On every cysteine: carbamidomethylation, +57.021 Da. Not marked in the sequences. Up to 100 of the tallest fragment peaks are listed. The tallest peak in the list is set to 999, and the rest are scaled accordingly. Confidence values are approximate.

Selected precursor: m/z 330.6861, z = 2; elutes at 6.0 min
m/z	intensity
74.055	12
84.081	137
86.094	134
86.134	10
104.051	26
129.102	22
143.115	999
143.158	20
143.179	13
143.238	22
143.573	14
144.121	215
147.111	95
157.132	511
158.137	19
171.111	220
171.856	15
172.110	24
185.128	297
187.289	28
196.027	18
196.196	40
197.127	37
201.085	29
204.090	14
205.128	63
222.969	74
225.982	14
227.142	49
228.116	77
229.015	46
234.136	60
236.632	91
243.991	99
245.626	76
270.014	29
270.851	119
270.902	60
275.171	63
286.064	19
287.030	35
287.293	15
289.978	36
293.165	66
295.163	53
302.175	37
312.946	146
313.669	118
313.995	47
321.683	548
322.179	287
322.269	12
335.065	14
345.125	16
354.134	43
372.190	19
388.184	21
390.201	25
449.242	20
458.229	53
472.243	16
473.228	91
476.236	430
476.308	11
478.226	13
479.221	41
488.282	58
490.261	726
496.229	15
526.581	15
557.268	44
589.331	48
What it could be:
#1 GLTNAGK (prob. 70%)
Precursor neutral mass: 659.358 Da
Assignments: 84.081 [imm. K-17], 86.094 [imm. L/I], 129.102 [y1-18], 143.115 [a2], 147.111 [y1], 171.111 [b2], 236.632 [y5-18^2], 275.171 [y3], 293.165 [y6-18^2], 302.175 [y6^2], 321.683 [p-18^2], 322.179 [p-17^2], 372.190 [y4-17], 472.243 [y5-18], 473.228 [y5-17], 490.261 [y5]

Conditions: Sample source (organism): Haloferax mediterranei ATCC 33500. Sample conditions: strain: R-4 (ATCC 33500); material: membrane fraction (detergent micelles); genotype: wild type; treatment: anaerobic with 50 mM nitrate (denitrifying); time: 6 days anaerobic incubation; medium: 20% salt water with 0.5% yeast extract; extract: Triton X-100 solubilised membrane proteins; method: reversed-phase peptide LC, positive ESI QTOF, Auto MS/MS. Protease for the digest: trypsin. Acquired with CID fragmentation.